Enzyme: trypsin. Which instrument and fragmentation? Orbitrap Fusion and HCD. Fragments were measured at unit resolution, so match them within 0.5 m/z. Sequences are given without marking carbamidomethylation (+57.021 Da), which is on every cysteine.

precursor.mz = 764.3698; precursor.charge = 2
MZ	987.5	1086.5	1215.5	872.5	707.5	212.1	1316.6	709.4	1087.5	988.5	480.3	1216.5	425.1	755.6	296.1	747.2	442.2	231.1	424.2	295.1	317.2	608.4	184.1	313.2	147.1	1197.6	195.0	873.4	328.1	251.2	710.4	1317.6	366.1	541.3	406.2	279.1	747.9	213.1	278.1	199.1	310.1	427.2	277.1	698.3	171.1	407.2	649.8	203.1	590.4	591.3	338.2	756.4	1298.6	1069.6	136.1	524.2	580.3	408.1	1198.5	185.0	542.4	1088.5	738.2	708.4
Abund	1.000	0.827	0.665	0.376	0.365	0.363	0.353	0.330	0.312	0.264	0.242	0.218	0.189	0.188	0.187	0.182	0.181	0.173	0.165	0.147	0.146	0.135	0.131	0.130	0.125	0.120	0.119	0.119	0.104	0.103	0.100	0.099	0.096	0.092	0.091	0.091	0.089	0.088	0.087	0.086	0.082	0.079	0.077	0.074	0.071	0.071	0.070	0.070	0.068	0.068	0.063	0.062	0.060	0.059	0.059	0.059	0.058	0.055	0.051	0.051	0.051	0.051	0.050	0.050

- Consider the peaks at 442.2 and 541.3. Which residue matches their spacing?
  Observed difference: 99.1. Matching residue: valine (V). Residue mass: 99.1.

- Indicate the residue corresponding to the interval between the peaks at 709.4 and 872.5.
  The interval measures 163.1 and matches tyrosine (Y), residue mass 163.1.

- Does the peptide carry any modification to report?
  None.

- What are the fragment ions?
  y1+ +K at 147.1, y3+ +GI at 317.2, y4+ +Y at 480.3, y6+ +TQ at 709.4, y7+ +Y at 872.5, y8+ +D at 987.5, y9+ +V at 1086.5, y10+ +E at 1215.5, y11+ +T at 1316.6, y12++ +P at 707.5, b2+ +NP at 212.1, b3+ +T at 313.2, b4+ +E at 442.2, b5+ +V at 541.3, y5-H2O+ at 590.4, y9-NH3+ at 1069.6, y10-H2O+ at 1197.6, y11-H2O+ at 1298.6, y11-H2O++ at 649.8, y12-H2O++ at 698.3, b2-NH3+ at 195.0, b3-H2O+ at 295.1, b3-NH3+ at 296.1, b4-H2O+ at 424.2, b4-NH3+ at 425.1, b5-NH3+ at 524.2, a2+ at 184.1, y5+ or y10++ at 608.4, prec-H2O++ at 755.6, Y immonium at 136.1, y6+ 13C at 710.4, y7+ 13C at 873.4, y8+ 13C at 988.5, y9+ 13C at 1087.5, y10+ 13C at 1216.5, y11+ 13C at 1317.6

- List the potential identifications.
    NPTEVDYTQYGIK [99%]

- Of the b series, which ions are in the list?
  b2, b3, b4 and b5.

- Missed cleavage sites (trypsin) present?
  Count: 0.

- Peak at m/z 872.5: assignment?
  Peak m/z 872.5 -> y7+: the last 7 residues (YTQYGIK), charge 1+.